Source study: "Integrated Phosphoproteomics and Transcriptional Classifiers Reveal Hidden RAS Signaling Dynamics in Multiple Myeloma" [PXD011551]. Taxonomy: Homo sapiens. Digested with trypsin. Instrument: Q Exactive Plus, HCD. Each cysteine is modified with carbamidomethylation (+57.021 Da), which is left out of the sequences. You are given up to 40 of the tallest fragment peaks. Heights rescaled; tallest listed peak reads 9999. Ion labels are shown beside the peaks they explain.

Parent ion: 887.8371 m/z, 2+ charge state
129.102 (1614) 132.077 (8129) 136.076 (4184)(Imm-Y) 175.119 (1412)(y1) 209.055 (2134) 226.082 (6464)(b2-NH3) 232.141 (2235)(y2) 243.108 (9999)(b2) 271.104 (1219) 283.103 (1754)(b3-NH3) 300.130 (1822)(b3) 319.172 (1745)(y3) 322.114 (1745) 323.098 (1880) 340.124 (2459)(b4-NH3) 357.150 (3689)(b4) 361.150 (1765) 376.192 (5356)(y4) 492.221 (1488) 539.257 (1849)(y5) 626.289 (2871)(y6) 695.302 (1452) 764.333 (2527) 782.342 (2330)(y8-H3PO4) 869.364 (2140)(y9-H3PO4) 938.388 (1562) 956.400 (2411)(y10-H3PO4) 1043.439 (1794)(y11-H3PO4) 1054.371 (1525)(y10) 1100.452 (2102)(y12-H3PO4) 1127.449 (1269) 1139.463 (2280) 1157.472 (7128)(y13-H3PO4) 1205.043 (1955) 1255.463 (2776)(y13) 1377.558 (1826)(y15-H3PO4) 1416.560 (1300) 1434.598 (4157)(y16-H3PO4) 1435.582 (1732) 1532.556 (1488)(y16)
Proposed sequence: NQGGYGGSSSSS[+79.9663]SYGSGR
How sure: moderate, 70%
Alternatives: NQGGYGGSSSS[+79.9663]SSYGSGR (very weak, 20%)
Neutral mass: 1773.660 Da